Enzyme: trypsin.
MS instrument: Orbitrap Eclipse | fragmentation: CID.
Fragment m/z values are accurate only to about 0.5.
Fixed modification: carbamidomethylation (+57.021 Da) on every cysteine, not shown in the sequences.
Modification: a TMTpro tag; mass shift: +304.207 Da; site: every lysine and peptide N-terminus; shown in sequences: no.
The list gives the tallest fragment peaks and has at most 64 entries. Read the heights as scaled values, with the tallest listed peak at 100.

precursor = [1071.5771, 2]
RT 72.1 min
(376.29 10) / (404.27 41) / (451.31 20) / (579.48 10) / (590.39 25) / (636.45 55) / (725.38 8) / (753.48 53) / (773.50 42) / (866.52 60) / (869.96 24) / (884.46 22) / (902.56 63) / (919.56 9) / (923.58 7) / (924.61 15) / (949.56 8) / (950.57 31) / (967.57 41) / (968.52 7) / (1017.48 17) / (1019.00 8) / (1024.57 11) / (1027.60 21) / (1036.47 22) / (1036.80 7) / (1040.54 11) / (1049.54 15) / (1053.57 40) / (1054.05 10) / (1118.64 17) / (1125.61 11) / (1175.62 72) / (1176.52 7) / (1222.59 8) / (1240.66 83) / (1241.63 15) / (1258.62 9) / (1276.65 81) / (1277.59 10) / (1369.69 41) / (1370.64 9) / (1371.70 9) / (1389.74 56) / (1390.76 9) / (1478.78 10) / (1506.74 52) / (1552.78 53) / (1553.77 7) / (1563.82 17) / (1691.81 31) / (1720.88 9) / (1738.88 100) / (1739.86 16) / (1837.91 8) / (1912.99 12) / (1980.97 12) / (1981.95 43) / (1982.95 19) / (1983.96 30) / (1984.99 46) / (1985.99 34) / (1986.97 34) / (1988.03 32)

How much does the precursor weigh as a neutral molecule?
The m/z less the proton mass (1.00728), all multiplied by 2, is 2141.140 Da.

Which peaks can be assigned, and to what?
451.31 is y1; 579.48 is y2; 636.45 is y3; 773.50 is y4; 902.56 is y5; 1017.48 is y6; 1118.64 is y7; 1175.62 is y8; 1276.65 is y9; 1389.74 is y10; 1552.78 is y11; 1738.88 is y12; 869.96 is y12++; 404.27 is b1; 590.39 is b2; 753.48 is b3; 866.52 is b4; 967.57 is b5; 1024.57 is b6; 1125.61 is b7; 1240.66 is b8; 1369.69 is b9; 1506.74 is b10; 1563.82 is b11; 1691.81 is b12; 884.46 is y5-H2O; 1258.62 is y9-H2O; 1371.70 is y10-H2O; 1720.88 is y12-H2O; 949.56 is b5-H2O; 1222.59 is b8-H2O; 376.29 is a1; 725.38 is a3; 1478.78 is a10; 968.52 is b5 13C; 1176.52 is y8 13C; 1241.63 is b8 13C; 1277.59 is y9 13C; 1370.64 is b9 13C; 1390.76 is y10 13C; 1553.77 is y11 13C; 1739.86 is y12 13C

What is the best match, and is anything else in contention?
VWYLTGTDEHGQK 99%

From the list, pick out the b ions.
b1, b2, b3, b4, b5, b6, b7, b8, b9, b10, b11 and b12.

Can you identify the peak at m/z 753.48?
The signal at m/z 753.48 is annotated b3: the first 3 residues (VWY), charge 1+.